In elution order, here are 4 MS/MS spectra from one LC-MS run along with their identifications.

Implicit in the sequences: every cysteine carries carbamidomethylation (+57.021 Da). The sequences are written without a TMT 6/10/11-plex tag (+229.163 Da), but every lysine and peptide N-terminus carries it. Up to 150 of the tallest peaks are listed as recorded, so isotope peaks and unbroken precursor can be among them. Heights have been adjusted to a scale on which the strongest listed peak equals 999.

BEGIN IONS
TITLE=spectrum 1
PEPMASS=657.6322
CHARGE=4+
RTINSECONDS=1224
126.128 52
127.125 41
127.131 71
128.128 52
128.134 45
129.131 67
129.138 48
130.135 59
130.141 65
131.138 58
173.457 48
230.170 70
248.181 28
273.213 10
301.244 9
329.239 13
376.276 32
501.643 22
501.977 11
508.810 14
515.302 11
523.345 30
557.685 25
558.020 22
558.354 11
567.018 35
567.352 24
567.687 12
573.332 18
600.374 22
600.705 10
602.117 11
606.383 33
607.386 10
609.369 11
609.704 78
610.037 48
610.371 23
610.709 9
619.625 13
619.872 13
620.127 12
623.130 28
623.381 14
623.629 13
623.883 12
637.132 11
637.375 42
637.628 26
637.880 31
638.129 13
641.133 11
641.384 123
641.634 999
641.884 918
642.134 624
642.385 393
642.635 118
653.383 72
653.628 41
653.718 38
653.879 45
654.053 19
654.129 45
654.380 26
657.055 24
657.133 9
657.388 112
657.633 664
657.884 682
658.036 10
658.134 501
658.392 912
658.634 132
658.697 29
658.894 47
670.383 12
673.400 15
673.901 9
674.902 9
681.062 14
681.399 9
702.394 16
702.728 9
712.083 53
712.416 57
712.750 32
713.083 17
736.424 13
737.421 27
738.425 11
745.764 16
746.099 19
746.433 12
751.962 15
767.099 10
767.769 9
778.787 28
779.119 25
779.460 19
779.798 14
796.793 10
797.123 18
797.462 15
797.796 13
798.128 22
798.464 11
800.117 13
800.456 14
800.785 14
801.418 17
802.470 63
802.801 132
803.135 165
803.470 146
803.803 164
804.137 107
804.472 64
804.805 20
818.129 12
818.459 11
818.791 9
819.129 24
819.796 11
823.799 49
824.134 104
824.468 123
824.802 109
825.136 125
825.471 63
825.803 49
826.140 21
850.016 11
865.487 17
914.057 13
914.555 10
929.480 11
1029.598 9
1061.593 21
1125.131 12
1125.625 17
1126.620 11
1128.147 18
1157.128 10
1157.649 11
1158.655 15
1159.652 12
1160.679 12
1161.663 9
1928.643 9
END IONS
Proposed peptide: VSKNEEKPVQMM[+15.9949]FK
Match probability: 85%
Could also be: other (15%)
Mods: oxidation on M12 | Formula: C106[13C]16H203N23[15N]4O31S2 | Error: -0.0 ppm | Intensity explained: 58% | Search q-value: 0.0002 | Observed mass: 2626.500 Da
Labelled peaks: 376.276 is y1+, 523.345 is y2+, 670.383 is y3+, 801.418 is y4+, 929.480 is y5+, 767.099 is y13+++, 329.239 is b1+, 508.810 is b5++, 573.332 is b6++, 751.962 is b7++, 501.643 is b7+++, 850.016 is b9++, 567.018 is b9+++, 914.057 is b10++, 609.704 is b10+++, 653.383 is b11+++, 702.394 is b12+++, 606.383 is y3-CH4SO+, 737.421 is y4-CH4SO+, 865.487 is y5-CH4SO+, 301.244 is a1+, 641.634 is precursor-CH4SO++++, 657.633 is precursor++++, 230.170 is cleaved tag, 126.128 is reporter, 127.125 is reporter, 127.131 is reporter, 128.128 is reporter, 128.134 is reporter, 129.131 is reporter, 129.138 is reporter, 130.135 is reporter, 130.141 is reporter, 131.138 is reporter, 501.977 is b7+++ isotope, 567.352 is b9+++ isotope, 567.687 is b9+++ 2nd isotope, 607.386 is y3-CH4SO+ isotope, 610.037 is b10+++ isotope, 610.371 is b10+++ 2nd isotope, 610.709 is b10+++ 3rd isotope, 641.884 is precursor-CH4SO++++ isotope, 642.134 is precursor-CH4SO++++ 2nd isotope, 642.385 is precursor-CH4SO++++ 3rd isotope, 653.718 is b11+++ isotope, 654.053 is b11+++ 2nd isotope, 657.884 is precursor++++ isotope, 658.134 is precursor++++ 2nd isotope, 702.728 is b12+++ isotope, 738.425 is y4-CH4SO+ isotope, 914.555 is b10++ isotope

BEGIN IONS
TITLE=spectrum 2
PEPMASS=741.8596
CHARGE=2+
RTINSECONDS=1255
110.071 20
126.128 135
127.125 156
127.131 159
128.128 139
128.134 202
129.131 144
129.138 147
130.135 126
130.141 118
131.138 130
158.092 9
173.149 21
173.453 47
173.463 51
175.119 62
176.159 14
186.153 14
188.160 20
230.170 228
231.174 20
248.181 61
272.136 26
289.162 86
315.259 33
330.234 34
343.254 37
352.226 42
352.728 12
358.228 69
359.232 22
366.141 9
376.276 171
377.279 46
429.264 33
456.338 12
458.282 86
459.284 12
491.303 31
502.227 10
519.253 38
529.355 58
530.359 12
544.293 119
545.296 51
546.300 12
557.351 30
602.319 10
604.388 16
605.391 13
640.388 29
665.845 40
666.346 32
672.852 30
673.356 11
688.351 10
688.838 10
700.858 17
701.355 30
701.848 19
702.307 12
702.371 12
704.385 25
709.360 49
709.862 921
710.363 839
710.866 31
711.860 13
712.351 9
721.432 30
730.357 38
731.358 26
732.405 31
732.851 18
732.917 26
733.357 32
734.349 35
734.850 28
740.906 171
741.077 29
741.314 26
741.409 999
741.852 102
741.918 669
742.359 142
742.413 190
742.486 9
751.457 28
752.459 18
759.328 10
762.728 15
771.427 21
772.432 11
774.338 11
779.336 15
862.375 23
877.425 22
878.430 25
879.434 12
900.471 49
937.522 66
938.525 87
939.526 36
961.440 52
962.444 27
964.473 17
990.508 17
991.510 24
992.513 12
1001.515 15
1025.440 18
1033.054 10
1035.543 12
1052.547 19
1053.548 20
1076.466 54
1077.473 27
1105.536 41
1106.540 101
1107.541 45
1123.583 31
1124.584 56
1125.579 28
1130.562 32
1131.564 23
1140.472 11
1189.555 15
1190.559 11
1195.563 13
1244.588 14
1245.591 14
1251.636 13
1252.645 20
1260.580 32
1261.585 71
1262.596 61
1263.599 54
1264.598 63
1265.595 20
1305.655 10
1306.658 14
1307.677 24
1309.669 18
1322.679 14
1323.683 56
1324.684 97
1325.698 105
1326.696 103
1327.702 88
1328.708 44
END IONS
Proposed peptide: LDVM[+15.9949]METENR
Match probability: 90%
Mods: oxidation on M4 | Formula: C57[13C]4H104N15[15N]O22S2 | Error: -0.7 ppm | Intensity explained: 45% | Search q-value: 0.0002 | Observed mass: 1481.705 Da
Labelled peaks: 175.119 is y1+, 289.162 is y2+, 519.253 is y4+, 779.336 is y6+, 1025.440 is y8+, 1140.472 is y9+, 343.254 is b1+, 458.282 is b2+, 557.351 is b3+, 704.385 is b4+, 964.473 is b6+, 158.092 is y1-NH3+, 272.136 is y2-NH3+, 502.227 is y4-NH3+, 862.375 is y7-CH4SO+, 961.440 is y8-CH4SO+, 1076.466 is y9-CH4SO+, 640.388 is b4-CH4SO+, 771.427 is b5-CH4SO+, 900.471 is b6-CH4SO+, 1001.515 is b7-CH4SO+, 1130.562 is b8-CH4SO+, 315.259 is a1+, 529.355 is a3+, 709.862 is precursor-CH4SO++, 732.851 is precursor-H2O++, 230.170 is cleaved tag, 126.128 is reporter, 127.125 is reporter, 127.131 is reporter, 128.128 is reporter, 128.134 is reporter, 129.131 is reporter, 129.138 is reporter, 130.135 is reporter, 130.141 is reporter, 131.138 is reporter, 231.174 is cleaved tag isotope, 459.284 is b2+ isotope, 530.359 is a3+ isotope, 710.363 is precursor-CH4SO++ isotope, 710.866 is precursor-CH4SO++ 2nd isotope, 733.357 is precursor-H2O++ isotope, 772.432 is b5-CH4SO+ isotope, 962.444 is y8-CH4SO+ isotope, 1077.473 is y9-CH4SO+ isotope, 1131.564 is b8-CH4SO+ isotope

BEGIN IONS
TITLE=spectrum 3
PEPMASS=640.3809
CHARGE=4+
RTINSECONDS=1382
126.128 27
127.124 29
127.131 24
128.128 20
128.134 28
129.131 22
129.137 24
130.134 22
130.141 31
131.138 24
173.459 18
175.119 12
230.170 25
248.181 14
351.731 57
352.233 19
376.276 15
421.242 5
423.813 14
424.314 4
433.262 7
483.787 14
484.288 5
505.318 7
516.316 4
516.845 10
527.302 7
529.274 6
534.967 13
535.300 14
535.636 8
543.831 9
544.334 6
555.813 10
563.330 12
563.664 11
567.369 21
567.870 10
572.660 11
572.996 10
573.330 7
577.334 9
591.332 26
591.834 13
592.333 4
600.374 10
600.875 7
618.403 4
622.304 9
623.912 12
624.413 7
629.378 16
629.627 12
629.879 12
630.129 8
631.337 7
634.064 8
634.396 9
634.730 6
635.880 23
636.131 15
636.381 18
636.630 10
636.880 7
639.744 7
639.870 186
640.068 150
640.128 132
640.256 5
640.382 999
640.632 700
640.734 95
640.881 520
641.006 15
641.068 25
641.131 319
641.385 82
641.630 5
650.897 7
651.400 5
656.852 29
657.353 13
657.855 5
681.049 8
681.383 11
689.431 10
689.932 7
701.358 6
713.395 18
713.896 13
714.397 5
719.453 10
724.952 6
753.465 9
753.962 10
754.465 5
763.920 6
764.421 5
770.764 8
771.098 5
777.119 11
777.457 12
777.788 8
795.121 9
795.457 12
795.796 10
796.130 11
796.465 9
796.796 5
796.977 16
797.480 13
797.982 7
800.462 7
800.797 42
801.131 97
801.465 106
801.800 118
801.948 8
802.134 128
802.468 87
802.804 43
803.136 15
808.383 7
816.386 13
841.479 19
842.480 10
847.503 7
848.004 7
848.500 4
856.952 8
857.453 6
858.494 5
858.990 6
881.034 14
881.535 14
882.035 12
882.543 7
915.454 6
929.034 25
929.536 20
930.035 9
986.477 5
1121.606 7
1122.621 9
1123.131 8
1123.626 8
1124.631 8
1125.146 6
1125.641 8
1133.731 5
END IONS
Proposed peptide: KDYTSGAMLTGELKK
Match probability: 99%
Mods: only the fixed ones | Formula: C103[13C]16H200N22[15N]4O32S | Error: -0.6 ppm | Intensity explained: 64% | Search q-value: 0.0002 | Observed mass: 2557.494 Da
Labelled peaks: 376.276 is y1+, 423.813 is y3++, 516.845 is y5++, 1133.731 is y6+, 567.369 is y6++, 623.912 is y7++, 689.431 is y8++, 724.952 is y9++, 753.465 is y10++, 796.977 is y11++, 847.503 is y12++, 929.034 is y13++, 351.731 is b2++, 433.262 is b3++, 483.787 is b4++, 527.302 is b5++, 555.813 is b6++, 591.332 is b7++, 656.852 is b8++, 713.395 is b9++, 763.920 is b10++, 856.952 is b12++, 635.880 is precursor-H2O++++, 636.131 is precursor-NH3++++, 640.382 is precursor++++, 230.170 is cleaved tag, 126.128 is reporter, 127.124 is reporter, 127.131 is reporter, 128.128 is reporter, 128.134 is reporter, 129.131 is reporter, 129.137 is reporter, 130.134 is reporter, 130.141 is reporter, 131.138 is reporter, 352.233 is b2++ isotope, 424.314 is y3++ isotope, 484.288 is b4++ isotope, 567.870 is y6++ isotope, 591.834 is b7++ isotope, 592.333 is b7++ 2nd isotope, 624.413 is y7++ isotope, 636.381 is precursor-NH3++++ isotope, 636.630 is precursor-NH3++++ 2nd isotope, 636.880 is precursor-NH3++++ 3rd isotope, 640.632 is precursor++++ isotope, 640.881 is precursor++++ 2nd isotope, 641.131 is precursor++++ 3rd isotope, 657.353 is b8++ isotope, 657.855 is b8++ 2nd isotope, 689.932 is y8++ isotope, 713.896 is b9++ isotope, 714.397 is b9++ 2nd isotope, 753.962 is y10++ isotope, 754.465 is y10++ 2nd isotope, 764.421 is b10++ isotope, 797.480 is y11++ isotope, 797.982 is y11++ 2nd isotope, 848.004 is y12++ isotope, 848.500 is y12++ 2nd isotope, 857.453 is b12++ isotope, 929.536 is y13++ isotope, 930.035 is y13++ 2nd isotope

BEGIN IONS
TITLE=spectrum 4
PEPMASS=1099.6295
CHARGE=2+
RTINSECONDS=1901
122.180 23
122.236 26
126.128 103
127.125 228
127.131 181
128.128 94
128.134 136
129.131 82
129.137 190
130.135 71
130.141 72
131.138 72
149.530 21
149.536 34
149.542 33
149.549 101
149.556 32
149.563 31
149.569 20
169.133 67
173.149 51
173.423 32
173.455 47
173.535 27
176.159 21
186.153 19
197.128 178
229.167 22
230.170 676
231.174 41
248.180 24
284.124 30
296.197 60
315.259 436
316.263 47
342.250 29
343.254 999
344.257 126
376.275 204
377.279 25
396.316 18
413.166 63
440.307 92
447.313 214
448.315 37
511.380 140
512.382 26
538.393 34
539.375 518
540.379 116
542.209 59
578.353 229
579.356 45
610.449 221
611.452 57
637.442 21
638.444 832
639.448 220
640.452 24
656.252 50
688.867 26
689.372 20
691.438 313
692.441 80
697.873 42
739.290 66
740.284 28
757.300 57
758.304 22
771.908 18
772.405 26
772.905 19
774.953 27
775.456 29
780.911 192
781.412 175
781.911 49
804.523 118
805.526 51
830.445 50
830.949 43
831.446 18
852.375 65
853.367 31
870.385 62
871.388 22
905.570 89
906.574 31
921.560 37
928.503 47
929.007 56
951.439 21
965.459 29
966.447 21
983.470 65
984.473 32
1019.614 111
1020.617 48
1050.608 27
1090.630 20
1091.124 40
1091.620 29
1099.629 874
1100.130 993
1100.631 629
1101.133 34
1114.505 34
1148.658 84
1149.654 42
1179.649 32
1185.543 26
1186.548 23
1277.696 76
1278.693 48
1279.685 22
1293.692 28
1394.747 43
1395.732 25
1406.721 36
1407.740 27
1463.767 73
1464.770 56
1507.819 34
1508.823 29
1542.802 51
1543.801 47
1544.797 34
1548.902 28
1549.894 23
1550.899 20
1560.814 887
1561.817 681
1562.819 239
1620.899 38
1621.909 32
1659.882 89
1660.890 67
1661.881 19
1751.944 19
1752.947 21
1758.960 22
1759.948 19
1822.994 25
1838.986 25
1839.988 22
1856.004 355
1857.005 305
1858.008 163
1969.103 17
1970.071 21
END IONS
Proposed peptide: LPVVPGEEENTILMAK
Match probability: 99%
Mods: only the fixed ones | Formula: C93[13C]8H170N20[15N]2O29S | Error: +0.5 ppm | Intensity explained: 90% | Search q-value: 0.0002 | Observed mass: 2197.244 Da
Labelled peaks: 376.275 is y1+, 447.313 is y2+, 578.353 is y3+, 691.438 is y4+, 804.523 is y5+, 905.570 is y6+, 1019.614 is y7+, 1148.658 is y8+, 1277.696 is y9+, 1463.767 is y11+, 1560.814 is y12+, 780.911 is y12++, 1659.882 is y13+, 830.445 is y13++, 1758.960 is y14+, 1856.004 is y15+, 928.503 is y15++, 343.254 is b1+, 440.307 is b2+, 539.375 is b3+, 638.444 is b4+, 921.560 is b7+, 1050.608 is b8+, 1179.649 is b9+, 1293.692 is b10+, 1394.747 is b11+, 1507.819 is b12+, 1620.899 is b13+, 1751.944 is b14+, 1822.994 is b15+, 1542.802 is y12-H2O+, 771.908 is y12-H2O++, 1838.986 is y15-NH3+, 315.259 is a1+, 511.380 is a3+, 610.449 is a4+, 1090.630 is precursor-H2O++, 1091.124 is precursor-NH3++, 1099.629 is precursor++, 169.133 is int PV-CO, 197.128 is int PV, 284.124 is int PGE, 296.197 is int PVV, 413.166 is int PGEE, 542.209 is int PGEEE, 656.252 is int PGEEEN, 230.170 is cleaved tag, 126.128 is reporter, 127.125 is reporter, 127.131 is reporter, 128.128 is reporter, 128.134 is reporter, 129.131 is reporter, 129.137 is reporter, 130.135 is reporter, 130.141 is reporter, 131.138 is reporter, 231.174 is cleaved tag isotope, 316.263 is a1+ isotope, 344.257 is b1+ isotope, 377.279 is y1+ isotope, 448.315 is y2+ isotope, 512.382 is a3+ isotope, 540.379 is b3+ isotope, 579.356 is y3+ isotope, 611.452 is a4+ isotope, 639.448 is b4+ isotope, 640.452 is b4+ 2nd isotope, 692.441 is y4+ isotope, 772.405 is y12-H2O++ isotope, 772.905 is y12-H2O++ 2nd isotope, 781.412 is y12++ isotope, 781.911 is y12++ 2nd isotope, 805.526 is y5+ isotope, 830.949 is y13++ isotope, 831.446 is y13++ 2nd isotope, 906.574 is y6+ isotope, 929.007 is y15++ isotope, 1020.617 is y7+ isotope, 1091.620 is precursor-NH3++ isotope, 1100.130 is precursor++ isotope, 1100.631 is precursor++ 2nd isotope, 1101.133 is precursor++ 3rd isotope, 1149.654 is y8+ isotope, 1278.693 is y9+ isotope, 1279.685 is y9+ 2nd isotope, 1464.770 is y11+ isotope, 1508.823 is b12+ isotope, 1543.801 is y12-H2O+ isotope, 1544.797 is y12-H2O+ 2nd isotope, 1561.817 is y12+ isotope, 1562.819 is y12+ 2nd isotope, 1621.909 is b13+ isotope, 1660.890 is y13+ isotope, 1661.881 is y13+ 2nd isotope, 1752.947 is b14+ isotope, 1839.988 is y15-NH3+ isotope, 1857.005 is y15+ isotope, 1858.008 is y15+ 2nd isotope

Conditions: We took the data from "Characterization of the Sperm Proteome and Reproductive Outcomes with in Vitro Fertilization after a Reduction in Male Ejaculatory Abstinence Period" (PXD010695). The biological source of the sample is Homo sapiens. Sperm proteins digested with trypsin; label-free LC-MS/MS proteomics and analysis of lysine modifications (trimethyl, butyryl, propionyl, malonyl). The peptides come from proteins digested with trypsin. Which instrument and fragmentation? Orbitrap Fusion and HCD.